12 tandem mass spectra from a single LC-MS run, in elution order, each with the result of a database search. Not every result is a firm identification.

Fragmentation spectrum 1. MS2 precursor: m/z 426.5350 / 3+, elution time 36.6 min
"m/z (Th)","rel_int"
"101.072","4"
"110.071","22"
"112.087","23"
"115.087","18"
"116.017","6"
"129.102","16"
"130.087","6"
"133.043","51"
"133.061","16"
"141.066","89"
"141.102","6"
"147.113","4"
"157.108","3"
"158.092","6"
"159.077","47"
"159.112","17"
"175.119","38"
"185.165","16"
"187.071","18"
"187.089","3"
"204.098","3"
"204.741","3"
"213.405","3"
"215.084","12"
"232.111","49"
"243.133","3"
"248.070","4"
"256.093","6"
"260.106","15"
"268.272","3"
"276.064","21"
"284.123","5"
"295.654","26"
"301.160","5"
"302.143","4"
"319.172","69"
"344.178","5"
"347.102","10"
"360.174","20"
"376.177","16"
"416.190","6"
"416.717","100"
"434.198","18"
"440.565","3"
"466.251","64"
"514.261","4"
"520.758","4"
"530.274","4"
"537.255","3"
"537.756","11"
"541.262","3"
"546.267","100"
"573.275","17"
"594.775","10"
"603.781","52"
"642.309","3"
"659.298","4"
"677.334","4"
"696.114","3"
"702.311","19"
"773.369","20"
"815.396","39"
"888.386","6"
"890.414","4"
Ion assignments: 175.119 (y1), 319.172 (y3), 434.198 (y4), 295.654 (y5^2), 360.174 (y6^2), 416.717 (y7^2), 466.251 (y8^2), 546.267 (y9^2), 603.781 (y10^2), 187.071 (b2), 347.102 (b3), 157.108 (y1-H2O), 158.092 (y1-NH3), 301.160 (y3-H2O), 302.143 (y3-NH3), 416.190 (y4-H2O), 573.275 (y5-NH3), 702.311 (y6-NH3), 815.396 (y7-NH3), 537.756 (y9-NH3^2), 594.775 (y10-H2O^2), 159.077 (a2), 232.111 (int C[Carbamidomethyl]V-CO), 243.133 (int LE), 248.070 (int N[Deamidated]C[Carbamidomethyl]-CO), 260.106 (int C[Carbamidomethyl]V), 276.064 (int N[Deamidated]C[Carbamidomethyl]), 514.261 (int LERD), 112.087 (imm(R-NH3)), 133.043 (imm(C(cam)))
ID: AN[Deamidated]C[Carbamidomethyl]VLERDGSR
How sure: 99%
Mods: deamidation on N2 and carbamidomethylation on C3; Explained intensity: 72%; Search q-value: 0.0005; Residues whose order the peaks leave open: G9-S10

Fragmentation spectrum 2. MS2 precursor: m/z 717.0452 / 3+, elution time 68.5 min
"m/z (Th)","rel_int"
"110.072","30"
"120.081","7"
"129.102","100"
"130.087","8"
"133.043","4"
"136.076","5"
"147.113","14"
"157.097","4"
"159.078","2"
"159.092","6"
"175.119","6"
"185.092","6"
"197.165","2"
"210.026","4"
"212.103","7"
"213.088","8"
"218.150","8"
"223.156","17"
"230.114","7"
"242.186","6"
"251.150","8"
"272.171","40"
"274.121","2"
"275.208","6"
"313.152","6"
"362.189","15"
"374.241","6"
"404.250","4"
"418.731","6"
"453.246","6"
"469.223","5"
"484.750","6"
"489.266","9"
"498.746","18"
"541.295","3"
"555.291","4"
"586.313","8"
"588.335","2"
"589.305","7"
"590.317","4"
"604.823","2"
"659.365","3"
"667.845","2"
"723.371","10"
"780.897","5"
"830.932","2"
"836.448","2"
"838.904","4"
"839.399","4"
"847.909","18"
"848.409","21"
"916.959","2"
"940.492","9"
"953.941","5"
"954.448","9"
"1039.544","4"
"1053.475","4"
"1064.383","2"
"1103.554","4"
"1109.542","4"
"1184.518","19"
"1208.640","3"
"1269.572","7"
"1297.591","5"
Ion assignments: 147.113 (y1), 218.150 (y2), 374.241 (y4), 489.266 (y5), 588.335 (y6), 659.365 (y7), 940.492 (y10), 1039.544 (y11), 586.313 (b5), 723.371 (b6), 362.189 (b6^2), 836.448 (b7), 418.731 (b7^2), 498.746 (b8^2), 555.291 (b9^2), 1208.640 (b10), 604.823 (b10^2), 780.897 (b14^2), 129.102 (y1-H2O), 130.087 (y1-NH3), 667.845 (b12-H2O^2), 110.072 (imm(H)), 133.043 (imm(C(cam)))
ID: RINMAHLC[Carbamidomethyl]IVGSHAVN[Deamidated]GVAK picked at isotope +1
How sure: 90%
Mods: carbamidomethylation on C8 and deamidation on N16; Explained intensity: 48%; Species: Homo sapiens; Residues whose order the peaks leave open: R1-A5, G11-H13, G17-V18

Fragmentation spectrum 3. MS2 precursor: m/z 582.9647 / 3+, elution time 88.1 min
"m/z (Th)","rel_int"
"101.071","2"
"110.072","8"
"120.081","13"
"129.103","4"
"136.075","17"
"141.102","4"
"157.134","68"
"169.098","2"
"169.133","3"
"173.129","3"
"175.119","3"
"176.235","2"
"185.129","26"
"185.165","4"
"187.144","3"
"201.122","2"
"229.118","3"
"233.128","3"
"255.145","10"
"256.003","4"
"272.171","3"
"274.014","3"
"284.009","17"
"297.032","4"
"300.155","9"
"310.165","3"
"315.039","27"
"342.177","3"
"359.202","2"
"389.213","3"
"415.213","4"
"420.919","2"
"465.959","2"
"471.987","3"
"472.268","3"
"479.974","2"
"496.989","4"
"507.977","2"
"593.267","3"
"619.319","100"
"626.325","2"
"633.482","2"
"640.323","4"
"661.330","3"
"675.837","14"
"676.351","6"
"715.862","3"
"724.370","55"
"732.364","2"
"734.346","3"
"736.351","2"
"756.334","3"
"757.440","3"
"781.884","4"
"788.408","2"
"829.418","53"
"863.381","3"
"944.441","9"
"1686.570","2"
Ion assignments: none
ID: none found

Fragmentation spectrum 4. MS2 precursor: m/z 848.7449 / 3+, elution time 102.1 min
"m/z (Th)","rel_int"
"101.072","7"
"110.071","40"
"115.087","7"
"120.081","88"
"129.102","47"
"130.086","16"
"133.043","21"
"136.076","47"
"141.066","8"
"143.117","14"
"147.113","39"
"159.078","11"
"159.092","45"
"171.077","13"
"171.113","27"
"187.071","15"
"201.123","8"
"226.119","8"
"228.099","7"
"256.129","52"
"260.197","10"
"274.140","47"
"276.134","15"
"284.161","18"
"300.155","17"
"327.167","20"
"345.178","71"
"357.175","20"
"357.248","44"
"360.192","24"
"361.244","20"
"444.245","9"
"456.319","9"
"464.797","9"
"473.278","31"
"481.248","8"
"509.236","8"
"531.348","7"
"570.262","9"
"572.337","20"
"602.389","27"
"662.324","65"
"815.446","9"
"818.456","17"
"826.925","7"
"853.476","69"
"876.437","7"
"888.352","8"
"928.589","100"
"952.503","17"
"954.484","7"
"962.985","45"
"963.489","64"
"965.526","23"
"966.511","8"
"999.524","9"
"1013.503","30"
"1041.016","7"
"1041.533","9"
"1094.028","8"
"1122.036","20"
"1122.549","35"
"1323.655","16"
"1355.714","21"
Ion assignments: 147.113 (y1), 260.197 (y2), 361.244 (y3), 531.348 (y5), 602.389 (y6), 818.456 (y8), 965.526 (y9), 1355.714 (y13), 962.985 (y19^2), 1013.503 (y20^2), 1122.036 (y22^2), 187.071 (b2), 300.155 (b3), 357.175 (b4), 129.102 (y1-H2O), 130.086 (y1-NH3), 456.319 (y4-H2O), 954.484 (y19-NH3^2), 159.078 (a2), 256.129 (int TPG), 570.262 (int PGSGRN[Deamidated]), 120.081 (imm(F)), 133.043 (imm(C(cam))), 136.076 (imm(Y)), 963.489 (y19^2 M+1)
ID: ADIGC[Carbamidomethyl]TPGSGRN[Deamidated]YAGVFTDAGLTLK picked at isotope +2
How sure: 90%
Mods: carbamidomethylation on C5 and deamidation on N12; Explained intensity: 44%; Species: Bos taurus; Residues whose order the peaks leave open: A1-D2, P7-N12, Y13-V16, T18-D19, G21-L22

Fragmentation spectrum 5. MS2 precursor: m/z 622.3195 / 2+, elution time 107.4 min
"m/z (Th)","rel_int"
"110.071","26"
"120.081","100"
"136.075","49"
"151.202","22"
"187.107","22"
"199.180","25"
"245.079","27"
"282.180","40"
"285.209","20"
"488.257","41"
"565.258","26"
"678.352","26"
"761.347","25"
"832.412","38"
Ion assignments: none
ID: unidentified

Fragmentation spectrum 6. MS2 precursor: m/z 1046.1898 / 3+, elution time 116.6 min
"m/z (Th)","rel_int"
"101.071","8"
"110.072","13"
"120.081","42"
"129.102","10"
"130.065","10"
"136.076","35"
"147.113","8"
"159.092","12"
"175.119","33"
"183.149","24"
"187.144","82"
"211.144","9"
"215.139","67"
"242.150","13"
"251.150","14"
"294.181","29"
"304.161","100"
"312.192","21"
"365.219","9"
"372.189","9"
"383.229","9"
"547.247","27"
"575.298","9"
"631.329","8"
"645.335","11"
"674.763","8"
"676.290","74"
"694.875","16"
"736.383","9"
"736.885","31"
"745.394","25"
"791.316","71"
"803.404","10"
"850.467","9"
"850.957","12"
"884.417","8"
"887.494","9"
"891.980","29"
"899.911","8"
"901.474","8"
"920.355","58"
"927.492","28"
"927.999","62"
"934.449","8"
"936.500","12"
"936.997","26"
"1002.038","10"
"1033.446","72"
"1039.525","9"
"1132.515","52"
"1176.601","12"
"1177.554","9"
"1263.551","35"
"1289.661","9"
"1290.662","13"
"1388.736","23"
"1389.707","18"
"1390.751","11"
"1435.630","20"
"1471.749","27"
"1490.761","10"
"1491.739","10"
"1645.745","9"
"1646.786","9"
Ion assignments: 175.119 (y1), 304.161 (y2), 547.247 (y5), 215.139 (b2), 1039.525 (b9), 1289.661 (b11), 645.335 (b11^2), 1388.736 (b12), 694.875 (b12^2), 745.394 (b13^2), 850.467 (b15^2), 936.500 (b17^2), 736.383 (b13-H2O^2), 736.885 (b13-NH3^2), 891.980 (b16-H2O^2), 927.492 (b17-H2O^2), 927.999 (b17-NH3^2), 187.144 (a2), 183.149 (int PL-CO), 211.144 (int PL), 242.150 (int LQ), 251.150 (int HI), 294.181 (int TPL-H2O), 312.192 (int TPL), 383.229 (int PLTA), 101.071 (imm(Q)), 110.072 (imm(H)), 936.997 (b17^2 M+1), 1290.662 (b11 M+1)
ID: TILQMSLDHHIVTPLTAM[Oxidation]VIENDAGDER picked at isotope +1
How sure: 90%
Mods: oxidation on M18; Explained intensity: 51%; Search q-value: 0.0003; Species: Mus musculus; Residues whose order the peaks leave open: T1-I2, L3-H9, H10-I11, P14-L15, T16-A17, M18-D23, A24-D26

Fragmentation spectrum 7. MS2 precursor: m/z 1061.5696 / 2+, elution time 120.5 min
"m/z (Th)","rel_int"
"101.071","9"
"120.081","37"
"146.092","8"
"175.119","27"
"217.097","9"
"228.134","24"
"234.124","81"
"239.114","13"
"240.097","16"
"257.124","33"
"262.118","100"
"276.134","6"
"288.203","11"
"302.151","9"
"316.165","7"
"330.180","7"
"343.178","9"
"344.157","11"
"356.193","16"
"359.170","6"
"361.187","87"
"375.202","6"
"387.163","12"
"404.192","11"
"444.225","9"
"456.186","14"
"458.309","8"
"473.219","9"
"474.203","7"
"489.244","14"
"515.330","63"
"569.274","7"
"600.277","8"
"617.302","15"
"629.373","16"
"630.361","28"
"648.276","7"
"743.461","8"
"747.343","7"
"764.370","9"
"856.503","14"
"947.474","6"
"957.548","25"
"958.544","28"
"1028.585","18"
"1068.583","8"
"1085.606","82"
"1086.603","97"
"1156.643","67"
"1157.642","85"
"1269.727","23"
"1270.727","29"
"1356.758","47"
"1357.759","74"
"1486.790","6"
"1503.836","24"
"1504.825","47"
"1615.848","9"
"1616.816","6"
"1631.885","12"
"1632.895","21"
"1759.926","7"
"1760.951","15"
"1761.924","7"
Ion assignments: 175.119 (y1), 288.203 (y2), 515.330 (y4), 630.361 (y5), 1157.642 (y10), 1356.758 (y12), 947.474 (b8-NH3), 1357.759 (y12 M+1)
ID: TC[Carbamidomethyl]RAYLKAIVDTVDNLLR picked at isotope +1
How sure: 50%

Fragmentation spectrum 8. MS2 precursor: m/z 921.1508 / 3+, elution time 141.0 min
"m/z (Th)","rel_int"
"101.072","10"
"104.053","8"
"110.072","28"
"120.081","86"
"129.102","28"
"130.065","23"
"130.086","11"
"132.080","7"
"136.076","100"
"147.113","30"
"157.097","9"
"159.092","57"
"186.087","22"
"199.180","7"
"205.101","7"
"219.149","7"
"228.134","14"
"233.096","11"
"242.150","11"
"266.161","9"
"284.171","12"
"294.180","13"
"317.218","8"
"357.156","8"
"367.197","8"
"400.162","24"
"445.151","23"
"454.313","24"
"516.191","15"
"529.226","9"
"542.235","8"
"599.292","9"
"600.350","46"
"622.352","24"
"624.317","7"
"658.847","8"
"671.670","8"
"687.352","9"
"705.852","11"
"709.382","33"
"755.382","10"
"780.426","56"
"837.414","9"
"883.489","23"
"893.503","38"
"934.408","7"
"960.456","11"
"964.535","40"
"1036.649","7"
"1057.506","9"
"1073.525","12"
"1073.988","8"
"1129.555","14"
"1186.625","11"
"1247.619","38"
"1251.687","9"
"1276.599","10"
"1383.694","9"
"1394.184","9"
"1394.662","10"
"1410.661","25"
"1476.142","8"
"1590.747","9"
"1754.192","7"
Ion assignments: 147.113 (y1), 294.180 (y2), 622.352 (y6), 709.382 (y7), 780.426 (y8), 893.503 (y9), 964.535 (y10), 1251.687 (y13), 454.313 (b4), 883.489 (b7), 1247.619 (b11), 624.317 (b11^2), 705.852 (b12^2), 755.382 (b13^2), 129.102 (y1-H2O), 130.086 (y1-NH3), 219.149 (b4-NH3^2), 120.081 (imm(F)), 136.076 (imm(Y)), 159.092 (imm(W))
ID: RIAIWGWSYGGYVSSLALASGTGLFK picked at isotope +1
How sure: 90%
Mods: none; Explained intensity: 55%; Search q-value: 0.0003; Residues whose order the peaks leave open: R1-I4, W5-W7, S8-G11, S14-L16, G21-L24

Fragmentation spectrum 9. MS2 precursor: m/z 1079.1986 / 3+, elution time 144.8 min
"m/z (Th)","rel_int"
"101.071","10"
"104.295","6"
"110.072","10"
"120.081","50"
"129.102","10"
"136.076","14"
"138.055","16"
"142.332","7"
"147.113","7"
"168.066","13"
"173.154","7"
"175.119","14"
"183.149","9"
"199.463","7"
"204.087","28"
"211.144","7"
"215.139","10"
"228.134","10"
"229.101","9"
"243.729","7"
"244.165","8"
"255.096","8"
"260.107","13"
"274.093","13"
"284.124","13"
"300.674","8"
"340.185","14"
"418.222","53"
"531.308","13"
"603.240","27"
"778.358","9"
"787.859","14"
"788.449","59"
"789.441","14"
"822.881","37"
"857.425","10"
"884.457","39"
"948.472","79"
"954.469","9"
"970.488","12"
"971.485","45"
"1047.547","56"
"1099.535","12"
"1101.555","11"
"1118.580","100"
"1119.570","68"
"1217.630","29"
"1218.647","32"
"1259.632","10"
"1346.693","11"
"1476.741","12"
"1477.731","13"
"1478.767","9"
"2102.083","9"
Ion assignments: 175.119 (y1), 418.222 (y3), 531.308 (y4), 788.449 (y7), 948.472 (y8), 1047.547 (y9), 1118.580 (y10), 1217.630 (y11), 1476.741 (y13), 884.457 (b8), 971.485 (b9), 822.881 (b16^2), 1101.555 (y10-NH3), 954.469 (b9-NH3), 778.358 (b15-H2O^2), 101.071 (a1), 228.134 (int NL), 260.107 (int MQ), 284.124 (int PEG), 603.240 (int PEGGFD), 120.081 (imm(F))
ID: QRISGNLDSPEGGFDAIMQVAVC[Carbamidomethyl]GSLIGWR picked at isotope +2
How sure: 55%
Other contenders: QRISGNLDSPEGGFDAIMQ[Deamidated]VAVC[Carbamidomethyl]GSLIGWR picked at isotope +1 (prob. 35%)
The extra dalton could be deamidation or an isotope peak.

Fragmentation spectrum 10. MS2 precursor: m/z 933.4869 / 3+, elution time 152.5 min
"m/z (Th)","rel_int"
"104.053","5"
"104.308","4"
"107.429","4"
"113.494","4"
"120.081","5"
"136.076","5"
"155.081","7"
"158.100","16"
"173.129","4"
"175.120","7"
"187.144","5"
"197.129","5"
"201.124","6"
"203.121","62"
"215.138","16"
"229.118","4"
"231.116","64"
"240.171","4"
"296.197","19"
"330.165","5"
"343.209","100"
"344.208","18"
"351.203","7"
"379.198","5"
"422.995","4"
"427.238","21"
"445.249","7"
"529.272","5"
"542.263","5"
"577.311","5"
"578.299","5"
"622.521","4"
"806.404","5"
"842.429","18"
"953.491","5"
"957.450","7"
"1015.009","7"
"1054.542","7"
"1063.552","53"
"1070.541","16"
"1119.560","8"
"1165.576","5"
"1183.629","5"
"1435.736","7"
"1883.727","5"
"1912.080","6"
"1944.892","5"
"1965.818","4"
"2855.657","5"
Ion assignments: 175.120 (y1), 343.209 (y3), 529.272 (y5), 842.429 (y8), 957.450 (y9), 1070.541 (y10), 1183.629 (y11), 1435.736 (y13), 1015.009 (y18^2), 1063.552 (y19^2), 231.116 (b2), 445.249 (b4), 1054.542 (y19-H2O^2), 1119.560 (y20-NH3^2), 427.238 (b4-H2O), 203.121 (a2), 155.081 (int PG), 173.129 (int TV-CO), 187.144 (int LT-CO), 197.129 (int LT-H2O), 201.124 (int TV), 215.138 (int LT), 229.118 (int VE), 330.165 (int TVE), 578.299 (int PGIYF), 104.053 (imm(M)), 120.081 (imm(F)), 136.076 (imm(Y))
ID: MVLTVEPGIYFIDHLLDEALADPAR
How sure: 99%
Mods: none; Explained intensity: 77%; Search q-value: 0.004; Species: Homo sapiens; Peptide ends: one end was not made by the enzyme; Residues whose order the peaks leave open: M1-V2, L3-T4, V5-E6, G8-I12, D13-H14, E18-L20, A21-D22, P23-A24

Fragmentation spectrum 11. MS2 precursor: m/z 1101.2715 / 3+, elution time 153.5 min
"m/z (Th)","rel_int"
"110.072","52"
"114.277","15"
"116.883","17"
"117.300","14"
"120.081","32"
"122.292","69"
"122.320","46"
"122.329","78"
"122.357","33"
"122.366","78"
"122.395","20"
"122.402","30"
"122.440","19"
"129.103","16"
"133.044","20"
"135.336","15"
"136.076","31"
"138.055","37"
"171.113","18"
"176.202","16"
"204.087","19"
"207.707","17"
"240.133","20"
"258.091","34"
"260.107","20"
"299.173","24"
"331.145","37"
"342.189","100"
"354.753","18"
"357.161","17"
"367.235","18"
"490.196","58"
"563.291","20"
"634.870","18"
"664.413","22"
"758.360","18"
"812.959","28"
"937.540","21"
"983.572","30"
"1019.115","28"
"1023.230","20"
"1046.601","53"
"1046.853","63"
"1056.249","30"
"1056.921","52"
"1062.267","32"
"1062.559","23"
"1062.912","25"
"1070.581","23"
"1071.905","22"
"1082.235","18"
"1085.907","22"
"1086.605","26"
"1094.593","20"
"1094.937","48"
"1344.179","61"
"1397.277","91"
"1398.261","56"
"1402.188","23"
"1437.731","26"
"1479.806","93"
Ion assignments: 1094.593 (y11), 1479.806 (y28^2), 129.103 (y1-H2O), 1094.937 (parent-NH3^3), 110.072 (imm(H)), 120.081 (imm(F)), 136.076 (imm(Y))
ID: N[Deamidated]ILQLHDLTTGALLKTFPLDVGSIVGYSGQK picked at isotope +2
How sure: 40%
Other contenders: NILQLHDLTTGALLKTFPLDVGSIVGYSGQK picked at isotope +3 (prob. 15%)
The extra dalton could be deamidation or an isotope peak.

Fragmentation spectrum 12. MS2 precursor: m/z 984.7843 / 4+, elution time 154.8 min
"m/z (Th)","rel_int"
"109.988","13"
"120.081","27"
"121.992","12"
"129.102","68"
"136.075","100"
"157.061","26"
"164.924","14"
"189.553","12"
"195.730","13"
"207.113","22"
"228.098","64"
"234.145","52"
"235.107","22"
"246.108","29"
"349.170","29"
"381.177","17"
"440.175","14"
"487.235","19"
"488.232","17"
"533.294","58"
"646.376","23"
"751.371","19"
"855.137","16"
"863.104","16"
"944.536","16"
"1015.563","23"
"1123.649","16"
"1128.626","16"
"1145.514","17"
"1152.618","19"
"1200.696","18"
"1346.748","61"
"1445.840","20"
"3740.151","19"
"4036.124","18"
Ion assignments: 234.145 (y2), 349.170 (y3), 533.294 (y5), 646.376 (y6), 944.536 (y9), 1015.563 (y10), 1346.748 (y13), 1445.840 (y14), 246.108 (b3), 863.104 (b23^3), 129.102 (y1-H2O), 157.061 (b2-H2O), 228.098 (b3-H2O), 207.113 (int AY-CO), 235.107 (int AY), 120.081 (imm(F)), 136.075 (imm(Y))
ID: SSAYAAFQYRPPSTWLTAYVVKVFALAANLIAIDSK picked at isotope +3
How sure: 90%
Mods: none; Explained intensity: 69%; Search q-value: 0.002; Species: Bos taurus; Residues whose order the peaks leave open: S1-A3, Y4-K22, F24-L26, A28-L30, A32-I33, S35-K36

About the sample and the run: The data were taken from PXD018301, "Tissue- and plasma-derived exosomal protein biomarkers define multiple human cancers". Organisms in this study: Homo sapiens and Mus musculus. Experimental condition: material: exosomes from cell culture supernatant; extract: sequential ultracentrifugation, tryptic digest. The enzyme used for digestion was trypsin. The peptide ions were fragmented by HCD.